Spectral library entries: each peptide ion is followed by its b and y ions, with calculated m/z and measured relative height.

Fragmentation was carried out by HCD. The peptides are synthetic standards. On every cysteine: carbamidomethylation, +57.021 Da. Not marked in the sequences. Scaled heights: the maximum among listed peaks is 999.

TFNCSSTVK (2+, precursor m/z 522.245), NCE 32
147.113  150 <y1>
246.181  40 <y2>
249.123  160 <b2>
347.229  60 <y3>
363.166  10 <b3>
398.187  30 <y7++>
434.261  50 <y4>
471.721  20 <y8++>
521.293  130 <y5>
523.197  10 <b4>
681.324  240 <y6>
795.367  999 <y7>
942.435  80 <y8>

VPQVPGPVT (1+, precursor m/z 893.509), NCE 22
316.187  10 <y3>
325.187  50 <b3>
424.255  190 <b4>
470.261  999 <y5>
521.308  20 <b5>
569.329  60 <y6>
578.330  40 <b6>
697.388  20 <y7>
774.451  110 <b8>
794.441  30 <y8>

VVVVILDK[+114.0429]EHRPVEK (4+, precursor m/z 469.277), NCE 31
147.113  70 <y1>
199.144  430 <b2>
276.155  20 <y2>
298.213  50 <b3>
383.222  20 <y6++>
397.281  10 <b4>
455.581  30 <y10+++>
472.277  110 <y4>
493.276  70 <y11+++>
526.298  40 <y12+++>
559.321  20 <y13+++>
568.812  110 <y8++>
626.326  270 <y9++>
628.378  50 <y5>
682.868  609 <y10++>
739.410  999 <y11++>
765.437  60 <y6>
788.944  380 <y12++>
838.478  30 <y13++>
894.479  30 <y7>

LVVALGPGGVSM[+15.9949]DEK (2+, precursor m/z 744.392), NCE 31
147.113  420 <y1>
213.160  559 <b2>
276.155  60 <y2>
312.228  490 <b3>
383.265  430 <b4>
468.211  190 <y9++>
496.721  130 <y10++>
538.218  60 <y4>
588.782  50 <y12++>
625.250  160 <y5>
638.316  70 <y13++>
781.340  90 <y7>
838.361  120 <y8>
935.414  769 <y9>
992.435  999 <y10>
1105.519  230 <y11>
1176.557  310 <y12>
1275.625  110 <y13>

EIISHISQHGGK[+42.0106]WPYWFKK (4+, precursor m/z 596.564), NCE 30
147.113  330 <y1>
243.134  270 <b2>
275.208  310 <y2>
304.681  40 <y4++>
356.218  40 <b3>
422.276  310 <y3>
434.739  549 <y6++>
523.275  200 <b9++>
580.309  170 <b5>
608.355  999 <y4>
647.669  280 <y15+++>
665.349  390 <b12++>
669.853  130 <y10++>
676.680  599 <y16+++>
714.374  579 <y17+++>
738.383  190 <y11++>
746.381  70 <b18+++>
752.069  50 <y18+++>
758.389  539 <b13++>
771.419  420 <y5>
845.928  230 <y13++>
868.472  909 <y6>
902.470  240 <y14++>
1054.551  70 <y7>

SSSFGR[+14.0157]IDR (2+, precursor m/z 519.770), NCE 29
175.071  150 <b2>
175.119  999 <y1>
262.103  40 <b3>
290.146  40 <y2>
389.222  50 <y6++>
403.230  100 <y3>
432.738  60 <y7++>
476.254  60 <y8++>
636.310  40 <b6>
749.394  40 <b7>
864.421  989 <b8>

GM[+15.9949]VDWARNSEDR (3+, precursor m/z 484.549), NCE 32
175.119  190 <y1>
205.064  210 <b2>
290.146  120 <y2>
304.133  10 <b3>
388.686  20 <y6++>
424.204  90 <y7++>
506.221  20 <y4>
517.244  539 <y8++>
574.758  500 <y9++>
620.263  40 <y5>
624.292  999 <y10++>

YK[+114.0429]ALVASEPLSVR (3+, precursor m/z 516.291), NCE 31
136.074  40 <immonium Y>
175.119  60 <y1>
274.187  20 <y2>
286.182  460 <y5++>
345.203  10 <b5++>
361.219  160 <y3>
406.208  20 <b2>
474.303  150 <y4>
477.246  20 <b3>
571.356  999 <y5>
590.330  120 <b4>
689.398  190 <b5>
700.399  70 <y6>
760.435  130 <b6>
787.431  120 <y7>
847.467  70 <b7>
858.468  60 <y8>
976.510  40 <b8>

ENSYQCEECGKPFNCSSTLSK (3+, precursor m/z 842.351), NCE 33
147.113  100 <y1>
234.145  240 <y2>
244.093  140 <b2>
331.125  120 <b3>
347.229  120 <y3>
448.277  50 <y4>
535.309  90 <y5>
570.771  120 <y10++>
622.341  120 <y6>
693.258  40 <b11++>
743.345  60 <y13++>
782.371  100 <y7>
872.387  90 <y15++>
896.414  130 <y8>
952.403  180 <y16++>
1016.432  50 <y17++>
1043.483  120 <y9>
1097.964  70 <y18++>
1140.535  999 <y10>
1325.652  90 <y12>
1485.682  50 <y13>

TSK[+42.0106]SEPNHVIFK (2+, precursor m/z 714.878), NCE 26
147.113  210 <y1>
294.181  430 <y2>
359.193  70 <b3>
407.265  190 <y3>
446.225  50 <b4>
620.838  919 <y10++>
664.354  370 <y11++>
854.488  999 <y7>
983.531  210 <y8>
1022.490  230 <b9>
1070.563  739 <y9>
1135.574  310 <b10>
1240.668  80 <y10>
1282.643  100 <b11>

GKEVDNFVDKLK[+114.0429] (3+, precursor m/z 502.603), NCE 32
186.124  220 <b2>
261.156  270 <y1>
309.184  40 <y4++>
315.166  110 <b3>
374.240  270 <y2>
395.690  40 <b7++>
414.235  130 <b4>
502.335  440 <y3>
529.262  160 <b5>
617.362  999 <y4>
623.327  50 <b11++>
643.305  360 <b6>
716.430  490 <y5>
790.373  410 <b7>
863.499  60 <y6>

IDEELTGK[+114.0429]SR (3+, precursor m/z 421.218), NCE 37
175.119  270 <y1>
229.118  190 <b2>
252.648  50 <y3++>
262.151  280 <y2>
331.683  20 <y5++>
358.161  90 <b3>
487.203  60 <b4>
504.289  210 <y3>
561.310  829 <y4>
662.358  999 <y5>
775.442  360 <y6>
904.485  160 <y7>